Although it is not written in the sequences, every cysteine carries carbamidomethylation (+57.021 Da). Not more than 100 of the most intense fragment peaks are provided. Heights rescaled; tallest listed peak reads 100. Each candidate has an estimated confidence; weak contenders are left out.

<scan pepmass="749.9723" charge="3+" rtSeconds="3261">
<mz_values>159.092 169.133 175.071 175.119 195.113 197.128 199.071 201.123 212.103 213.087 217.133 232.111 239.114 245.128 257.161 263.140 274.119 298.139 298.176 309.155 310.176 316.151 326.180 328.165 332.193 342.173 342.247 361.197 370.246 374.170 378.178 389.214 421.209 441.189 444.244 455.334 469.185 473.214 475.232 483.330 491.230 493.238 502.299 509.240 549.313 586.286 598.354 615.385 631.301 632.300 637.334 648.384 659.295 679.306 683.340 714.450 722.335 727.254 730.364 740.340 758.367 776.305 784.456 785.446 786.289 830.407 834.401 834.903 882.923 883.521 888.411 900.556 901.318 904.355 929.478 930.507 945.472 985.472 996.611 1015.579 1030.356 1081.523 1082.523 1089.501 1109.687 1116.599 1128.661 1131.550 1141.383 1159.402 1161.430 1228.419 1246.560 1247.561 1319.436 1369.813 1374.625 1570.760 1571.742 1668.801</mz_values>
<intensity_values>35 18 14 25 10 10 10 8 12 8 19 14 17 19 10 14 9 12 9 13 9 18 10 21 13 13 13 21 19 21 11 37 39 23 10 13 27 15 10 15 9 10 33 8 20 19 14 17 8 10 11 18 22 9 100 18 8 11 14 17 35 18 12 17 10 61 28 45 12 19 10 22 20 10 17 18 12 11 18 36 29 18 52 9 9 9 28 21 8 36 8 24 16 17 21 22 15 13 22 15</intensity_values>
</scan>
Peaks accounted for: y5 683.340; y6 830.407; y3-H2O 421.209; b10 1159.402; b9 1030.356; int(PFT[Formyl]) 374.170; b11 1319.436; b8 901.318; y4 586.286; y7 929.478; b2 175.071; y5 2+ 342.173; b7 786.289; y2 310.176; y8 1089.501; b10-H2O 1141.383
Likeliest peptide: SSEESHEDEECVFPFT[Formyl]YK, high, 90%
Modifications: formylation on T16
Elemental formula: C97H134N22O38S
Calculated mass: 2246.8950 Da
Precursor error: +0.0 ppm
Matched intensity: 23%
Bonds covered: 10 of 17
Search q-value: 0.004
Source protein: Binder of sperm 1 (rsvp14, B7VBV2)
Taxon: Ovis aries
Observed mass: 2246.895 Da

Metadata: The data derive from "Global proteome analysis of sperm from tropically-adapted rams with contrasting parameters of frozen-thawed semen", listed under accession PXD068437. Sample species: Ovis aries. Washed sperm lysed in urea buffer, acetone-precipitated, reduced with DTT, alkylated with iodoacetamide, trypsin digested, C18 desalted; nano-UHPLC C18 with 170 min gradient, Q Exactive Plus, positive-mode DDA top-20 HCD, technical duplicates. Recorded for this sample: strain: hair sheep. Digestion enzyme: trypsin. The instrument was Q Exactive Plus.